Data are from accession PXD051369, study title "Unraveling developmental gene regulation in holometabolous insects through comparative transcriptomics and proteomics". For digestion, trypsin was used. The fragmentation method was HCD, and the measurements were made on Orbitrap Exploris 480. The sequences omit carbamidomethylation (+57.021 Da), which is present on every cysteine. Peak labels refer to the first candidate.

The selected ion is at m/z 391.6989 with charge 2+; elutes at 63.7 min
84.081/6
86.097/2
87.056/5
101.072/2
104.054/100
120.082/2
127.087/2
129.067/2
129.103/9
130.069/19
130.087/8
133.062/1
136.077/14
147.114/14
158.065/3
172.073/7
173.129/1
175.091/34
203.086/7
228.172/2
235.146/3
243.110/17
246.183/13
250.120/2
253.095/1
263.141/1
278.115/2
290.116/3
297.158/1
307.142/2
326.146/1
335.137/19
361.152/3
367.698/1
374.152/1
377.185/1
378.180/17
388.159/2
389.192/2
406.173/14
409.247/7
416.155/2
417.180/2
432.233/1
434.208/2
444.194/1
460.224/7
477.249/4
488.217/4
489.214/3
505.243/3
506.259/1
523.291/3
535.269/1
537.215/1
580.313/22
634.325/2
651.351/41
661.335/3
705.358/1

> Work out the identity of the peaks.
M immonium 104.054
y6 651.351
a2 175.091
y5 580.313
GNY internal 335.137
AGN internal 243.110
Y immonium 136.077
AGNY internal 406.173
y1 147.114
y2 246.183
y1-H2O 129.103
y1-NH3 130.087
b2 203.086
GN internal 172.073
y3 409.247
K-NH3 immonium 84.081
N immonium 87.056
YV-CO internal 235.146
y4 523.291
NY-CO internal 250.120
GNYV internal 434.208
NY internal 278.115
AG-CO internal 101.072
y6-NH3 634.325
y2-H2O 228.172
AG internal 129.067
b4 374.152
YV internal 263.141
NYV internal 377.185
b5 537.215

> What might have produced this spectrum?
- MAGNYVK: 99%

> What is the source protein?
Low molecular mass lipoprotein PBMHPC-23 (P09338), residues 108 to 114; it is shared, with other genes numbering 4.

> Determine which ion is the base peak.
It is M immonium at m/z 104.054: the immonium ion of methionine.

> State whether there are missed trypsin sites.
No, none.